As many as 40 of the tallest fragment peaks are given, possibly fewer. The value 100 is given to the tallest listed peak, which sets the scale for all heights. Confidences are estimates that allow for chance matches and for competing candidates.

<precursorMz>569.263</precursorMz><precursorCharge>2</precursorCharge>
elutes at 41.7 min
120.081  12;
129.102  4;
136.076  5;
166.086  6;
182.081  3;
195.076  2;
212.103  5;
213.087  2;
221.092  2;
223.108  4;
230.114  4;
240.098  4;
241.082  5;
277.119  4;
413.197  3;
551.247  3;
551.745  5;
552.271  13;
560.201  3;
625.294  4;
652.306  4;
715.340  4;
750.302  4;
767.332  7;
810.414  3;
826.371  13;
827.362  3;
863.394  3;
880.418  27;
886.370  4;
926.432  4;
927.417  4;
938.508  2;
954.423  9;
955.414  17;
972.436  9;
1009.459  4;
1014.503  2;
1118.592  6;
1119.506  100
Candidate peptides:
1) QEIDRSNEF 0.99
Modifications: none
Molecular formula: C47H72N14O19
Monoisotopic mass: 1136.5098 Da
Intensity explained: 43%
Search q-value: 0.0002
Source protein: Isovaleryl-CoA dehydrogenase, mitochondrial (IVD, P26440)
Residues: 69-77
Taxon: Homo sapiens
Measured neutral mass: 1136.511 Da
Assignments: {"Imm-F": 120.081, "y1": 166.086, "a2": 230.114, "b2-H2O": 240.098, "b2-NH3": 241.082, "y2-H2O": 277.119, "b7-H2O++": 413.197, "b5-NH3": 625.294, "y5": 652.306, "y6-NH3": 750.302, "y6": 767.332, "b7-NH3": 826.371, "y7-NH3": 863.394, "y7": 880.418, "b8-H2O": 954.423, "b8-NH3": 955.414, "b8": 972.436, "y8": 1009.459}

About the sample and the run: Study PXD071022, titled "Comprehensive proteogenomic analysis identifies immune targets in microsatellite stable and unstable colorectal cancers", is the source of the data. Species sampled: Homo sapiens. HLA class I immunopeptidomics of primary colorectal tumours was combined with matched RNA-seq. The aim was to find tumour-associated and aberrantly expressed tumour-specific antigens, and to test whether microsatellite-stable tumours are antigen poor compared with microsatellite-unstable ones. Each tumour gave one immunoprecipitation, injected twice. Conditions of this sample: material: primary tumor tissue (sigmoid colon); clinical group: colon adenocarcinoma; extract: HLA class I peptides (W6/32 immunoprecipitation). The analysis was done without digesting the sample with a protease. Data were collected on Orbitrap Ascend.